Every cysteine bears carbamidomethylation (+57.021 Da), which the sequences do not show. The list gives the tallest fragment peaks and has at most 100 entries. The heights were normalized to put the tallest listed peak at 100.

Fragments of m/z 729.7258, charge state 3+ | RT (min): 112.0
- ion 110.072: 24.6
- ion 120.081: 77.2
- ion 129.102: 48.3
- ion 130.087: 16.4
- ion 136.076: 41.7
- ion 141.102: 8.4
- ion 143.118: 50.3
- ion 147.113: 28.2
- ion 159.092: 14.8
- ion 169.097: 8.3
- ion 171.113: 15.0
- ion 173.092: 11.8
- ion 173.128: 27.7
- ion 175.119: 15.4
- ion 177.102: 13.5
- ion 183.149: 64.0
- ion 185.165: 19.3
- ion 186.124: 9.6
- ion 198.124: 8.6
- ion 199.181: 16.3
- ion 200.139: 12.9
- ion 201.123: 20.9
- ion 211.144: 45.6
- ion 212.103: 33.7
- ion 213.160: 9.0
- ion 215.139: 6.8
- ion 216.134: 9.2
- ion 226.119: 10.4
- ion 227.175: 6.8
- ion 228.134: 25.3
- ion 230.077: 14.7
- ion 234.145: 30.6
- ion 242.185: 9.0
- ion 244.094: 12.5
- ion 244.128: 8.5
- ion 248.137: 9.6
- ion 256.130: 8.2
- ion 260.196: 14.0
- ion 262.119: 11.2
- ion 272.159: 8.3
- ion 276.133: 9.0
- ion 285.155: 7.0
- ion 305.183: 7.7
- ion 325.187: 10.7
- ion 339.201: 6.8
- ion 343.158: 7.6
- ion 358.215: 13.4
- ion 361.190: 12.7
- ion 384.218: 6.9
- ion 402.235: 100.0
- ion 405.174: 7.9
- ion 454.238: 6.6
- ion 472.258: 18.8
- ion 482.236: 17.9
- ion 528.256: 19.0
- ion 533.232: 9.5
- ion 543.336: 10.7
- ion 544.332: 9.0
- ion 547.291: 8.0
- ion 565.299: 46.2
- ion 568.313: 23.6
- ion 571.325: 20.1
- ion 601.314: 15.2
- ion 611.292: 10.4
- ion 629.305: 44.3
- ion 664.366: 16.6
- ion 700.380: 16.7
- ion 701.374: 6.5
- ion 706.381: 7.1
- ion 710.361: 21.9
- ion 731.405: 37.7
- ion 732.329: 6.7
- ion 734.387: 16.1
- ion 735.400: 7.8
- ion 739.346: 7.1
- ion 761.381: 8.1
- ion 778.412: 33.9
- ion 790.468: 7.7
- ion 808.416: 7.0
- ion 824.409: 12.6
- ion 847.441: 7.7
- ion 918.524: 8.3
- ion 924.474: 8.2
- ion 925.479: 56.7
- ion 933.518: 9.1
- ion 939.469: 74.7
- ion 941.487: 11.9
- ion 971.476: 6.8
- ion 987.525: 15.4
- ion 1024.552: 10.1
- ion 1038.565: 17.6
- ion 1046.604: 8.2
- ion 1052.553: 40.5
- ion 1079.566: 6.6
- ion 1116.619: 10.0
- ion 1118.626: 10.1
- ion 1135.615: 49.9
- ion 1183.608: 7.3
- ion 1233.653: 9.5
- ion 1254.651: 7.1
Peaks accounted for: 147.113 y1 +K | 234.145 y2 +S | 305.183 y3 +A | 402.235 y4 +P | 565.299 y5 +Y | 664.366 y6 +V | 778.412 y7 +N | 925.479 y8 +F | 1038.565 y9 +L | 1135.615 y10 +P | 568.313 y10 2+ | 201.123 b2 +SI | 482.236 b5 +SGH | 629.305 b6 +F | 939.469 b9 +VPN | 1052.553 b10 +I | 129.102 y1-H2O | 130.087 y1-NH3 | 216.134 y2-H2O | 547.291 y5-H2O | 761.381 y7-NH3 | 454.238 y8-H2O 2+ | 611.292 b6-H2O | 710.361 b7-H2O | 173.128 a2 | 601.314 a6 | 1024.552 a10 | 141.102 int. PA-CO | 169.097 int. PA | 183.149 int. IP-CO | 200.139 int. NI-CO | 211.144 int. IP | 212.103 int. PN | 228.134 int. NI | 256.130 int. PAS | 262.119 int. FN | 325.187 int. PNI | 358.215 int. PLF | 361.190 int. FNV | 472.258 int. PLFN | 571.325 int. PLFNV | 734.387 int. PLFNVY | 110.072 Imm-H | 120.081 Imm-F | 136.076 Imm-Y
Candidate peptides:
1. SISGHFVPNIPLFNVYPASK	near certain
Theoretical neutral mass: 2186.1524 Da
Error: +1.4 ppm
Intensity explained: 67%
Bond coverage: 14 of 19
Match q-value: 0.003
Protein match: Uncharacterized protein (GEV33_007697, A0A8J6LAU3)
Protein's organism: Tenebrio molitor
Specificity: one end was not made by the enzyme
Residues the ladder does not order: S1-I2, S3-H5, V7-N9

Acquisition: Organism(s): Tenebrio molitor. The digest was prepared with trypsin. Spectra were recorded on Q Exactive HF using HCD fragmentation.